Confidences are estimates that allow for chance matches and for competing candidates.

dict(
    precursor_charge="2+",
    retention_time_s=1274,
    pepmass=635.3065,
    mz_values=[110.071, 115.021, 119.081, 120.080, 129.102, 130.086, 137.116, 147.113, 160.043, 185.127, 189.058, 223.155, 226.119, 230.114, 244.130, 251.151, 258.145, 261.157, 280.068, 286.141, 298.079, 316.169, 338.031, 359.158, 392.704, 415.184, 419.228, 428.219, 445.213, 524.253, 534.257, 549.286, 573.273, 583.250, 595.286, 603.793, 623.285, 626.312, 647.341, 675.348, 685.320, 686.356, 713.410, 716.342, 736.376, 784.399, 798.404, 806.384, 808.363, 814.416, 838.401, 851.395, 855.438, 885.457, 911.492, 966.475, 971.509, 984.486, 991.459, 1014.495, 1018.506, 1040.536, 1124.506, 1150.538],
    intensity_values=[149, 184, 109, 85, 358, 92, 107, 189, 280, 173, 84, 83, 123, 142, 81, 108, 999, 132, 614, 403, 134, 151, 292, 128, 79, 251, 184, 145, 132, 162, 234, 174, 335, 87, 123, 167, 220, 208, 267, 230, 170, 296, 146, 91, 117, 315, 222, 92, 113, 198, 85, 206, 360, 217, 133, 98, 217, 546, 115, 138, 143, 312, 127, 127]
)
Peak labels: 110.071 (imm. H), 129.102 (y1-H2O), 130.086 (y1-NH3), 147.113 (y1), 223.155 (internal HI-CO), 244.130 (y2-NH3), 251.151 (internal HI), 258.145 (a2), 261.157 (y2), 286.141 (b2), 392.704 (y7++), 415.184 (b3), 419.228 (y4), 428.219 (y8++), 534.257 (y5), 549.286 (y10++), 595.286 (a5), 623.285 (b5), 626.312 (prec-H2O++), 647.341 (y6), 736.376 (b6), 784.399 (y7), 838.401 (y8-NH3), 851.395 (b7), 855.438 (y8), 966.475 (y9-H2O), 984.486 (y9), 991.459 (b9-H2O)
Possible sequences:
* [+57.0215]-DLEAHIDSANK | 75%
* D[+57.0215]LEAHIDSANK | 15%
Positional isomers that this scan does not fully resolve.
Source protein: Myosin-9 (MYH9, P35579) | Protein positions: 1621-1631

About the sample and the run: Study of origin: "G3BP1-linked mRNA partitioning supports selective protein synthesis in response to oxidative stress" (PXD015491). This one is from Homo sapiens. The study asks how the stress granule nucleator G3BP1 partitions mRNAs and proteins under arsenite-induced oxidative stress in prostate cancer PC-3 cells. For proteomics, APEX proximity labelling compared heavy SILAC cells expressing APEX-G3BP1 with light SILAC cells expressing empty APEX vector, with or without arsenite. Biotinylated proteins were pulled down with streptavidin and the light and heavy samples were mixed per run. Recorded for this sample: strain: PC-3; material: cells; extract: streptavidin pull-down of APEX-biotinylated proteins; silac mix: light empty-vector APEX control and heavy APEX-G3BP1. Digestion was done with trypsin. Fragmentation: HCD; instrument: Orbitrap Fusion Lumos.